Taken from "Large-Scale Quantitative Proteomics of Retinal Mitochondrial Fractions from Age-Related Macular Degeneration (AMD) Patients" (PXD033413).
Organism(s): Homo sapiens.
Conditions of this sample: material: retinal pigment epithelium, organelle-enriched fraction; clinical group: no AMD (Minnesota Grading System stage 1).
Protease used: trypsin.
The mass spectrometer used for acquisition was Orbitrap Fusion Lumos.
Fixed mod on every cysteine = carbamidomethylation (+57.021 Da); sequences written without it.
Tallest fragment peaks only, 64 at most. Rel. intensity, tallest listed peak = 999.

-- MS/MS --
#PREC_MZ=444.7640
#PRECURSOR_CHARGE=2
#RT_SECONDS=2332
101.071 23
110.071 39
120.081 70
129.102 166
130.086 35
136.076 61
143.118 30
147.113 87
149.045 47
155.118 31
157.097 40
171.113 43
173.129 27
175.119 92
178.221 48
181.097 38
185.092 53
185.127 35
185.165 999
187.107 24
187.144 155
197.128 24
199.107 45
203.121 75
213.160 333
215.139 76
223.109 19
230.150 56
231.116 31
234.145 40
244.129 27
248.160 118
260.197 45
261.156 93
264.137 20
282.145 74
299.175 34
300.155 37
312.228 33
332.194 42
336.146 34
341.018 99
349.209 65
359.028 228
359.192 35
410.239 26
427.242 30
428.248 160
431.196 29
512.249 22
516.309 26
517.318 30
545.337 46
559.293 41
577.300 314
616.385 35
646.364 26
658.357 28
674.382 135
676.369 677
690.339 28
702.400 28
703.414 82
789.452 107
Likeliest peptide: VIVMPTTK
Probability: 99%
Elemental formula: C40H73N9O11S; Mass error: -1.8 ppm; Explained intensity: 63%; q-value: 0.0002; Species: Homo sapiens; Order not fixed by the main ion series: M4-P5
Ion assignments: [(129.102, "y1-H2O"), (130.086, "y1-NH3"), (147.113, "y1"), (171.113, "int PT-CO"), (181.097, "int PT-H2O"), (185.165, "a2"), (199.107, "int PT"), (203.121, "int VM-CO"), (213.160, "b2"), (230.150, "y2-H2O"), (231.116, "int VM"), (248.160, "y2"), (282.145, "int PTT-H2O"), (300.155, "int PTT"), (312.228, "b3"), (349.209, "y3"), (428.248, "y4-H2O"), (431.196, "int MPTT"), (559.293, "y5-H2O"), (577.300, "y5"), (658.357, "y6-H2O"), (676.369, "y6"), (789.452, "y7")]